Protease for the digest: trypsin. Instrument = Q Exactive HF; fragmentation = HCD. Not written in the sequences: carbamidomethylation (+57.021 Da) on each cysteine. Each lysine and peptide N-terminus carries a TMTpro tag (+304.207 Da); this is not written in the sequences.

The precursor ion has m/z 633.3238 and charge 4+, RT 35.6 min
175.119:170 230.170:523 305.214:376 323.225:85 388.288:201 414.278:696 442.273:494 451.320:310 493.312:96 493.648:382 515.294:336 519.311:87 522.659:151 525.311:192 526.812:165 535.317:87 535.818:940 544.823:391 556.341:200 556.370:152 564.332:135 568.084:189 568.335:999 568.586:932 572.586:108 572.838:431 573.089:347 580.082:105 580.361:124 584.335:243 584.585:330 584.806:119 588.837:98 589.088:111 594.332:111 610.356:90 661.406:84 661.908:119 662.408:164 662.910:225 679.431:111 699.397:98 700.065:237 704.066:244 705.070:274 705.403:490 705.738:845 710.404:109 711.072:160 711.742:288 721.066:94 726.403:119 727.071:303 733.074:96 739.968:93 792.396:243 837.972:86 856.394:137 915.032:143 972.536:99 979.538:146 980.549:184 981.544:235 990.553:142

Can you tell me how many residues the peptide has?
Length: 12 residues.

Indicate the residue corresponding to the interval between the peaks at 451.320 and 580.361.
Spacing 129.041 -> glutamate (E), residue mass 129.043.

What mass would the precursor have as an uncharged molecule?
2529.266 Da, from (m/z − 1.00728) × 4.

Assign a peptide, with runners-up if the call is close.
HM(ox)S(ph)ES(ph)PNRKVEK (almost certain, 99%)

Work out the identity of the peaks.
414.278 is a1, 442.273 is b1, 493.648 is y7+++, 305.214 is tag ion, 451.320 is y1, 525.311 is b2-CH4SO, 662.408 is y3-NH3, 556.370 is y4++, 580.361 is y2, 679.431 is y3, 739.968 is y7++

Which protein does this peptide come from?
Peptidyl-prolyl cis-trans isomerase G (Ppig, A2AR02), residues 409 to 420.

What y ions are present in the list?
y1, y2, y3, y4 and y7.

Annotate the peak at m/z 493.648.
m/z 493.648 is y7+++: the last 7 residues (PNRKVEK), charge 3+.

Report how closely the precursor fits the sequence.
We calculate m/z 633.3231, so the error is +1.1 ppm.